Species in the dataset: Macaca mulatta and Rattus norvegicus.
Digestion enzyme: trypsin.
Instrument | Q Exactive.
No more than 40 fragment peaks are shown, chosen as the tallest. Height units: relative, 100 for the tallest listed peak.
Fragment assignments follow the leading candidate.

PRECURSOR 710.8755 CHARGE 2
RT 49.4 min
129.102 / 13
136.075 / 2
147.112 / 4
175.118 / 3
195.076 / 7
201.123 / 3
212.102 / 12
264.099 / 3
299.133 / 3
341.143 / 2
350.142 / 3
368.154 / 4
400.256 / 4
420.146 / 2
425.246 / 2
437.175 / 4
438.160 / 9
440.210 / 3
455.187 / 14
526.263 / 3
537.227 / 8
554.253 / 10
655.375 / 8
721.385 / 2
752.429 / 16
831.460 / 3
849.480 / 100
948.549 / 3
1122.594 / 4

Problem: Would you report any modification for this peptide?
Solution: The answer is no.

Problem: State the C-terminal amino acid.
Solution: K (lysine).

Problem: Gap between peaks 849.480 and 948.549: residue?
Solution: The two peaks differ by 99.069; this matches valine (V), residue mass 99.068.

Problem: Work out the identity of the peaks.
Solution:
849.480	y9
752.429	y8
455.187	b5-H2O
129.102	y1-H2O
212.102	b2
554.253	b6-H2O
655.375	y7
195.076	b2-NH3
147.112	y1
368.154	b4-H2O
400.256	y4
948.549	y10
831.460	y9-H2O
299.133	b3
425.246	y9(2+)

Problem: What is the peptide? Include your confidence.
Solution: NPSSSVPPPSAGPVK
Confidence: 99%

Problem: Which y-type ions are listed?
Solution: y1, y4, y7, y8, y9 and y10.

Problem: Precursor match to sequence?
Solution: Using the theoretical m/z of 710.8752, one obtains an error of +0.5 ppm.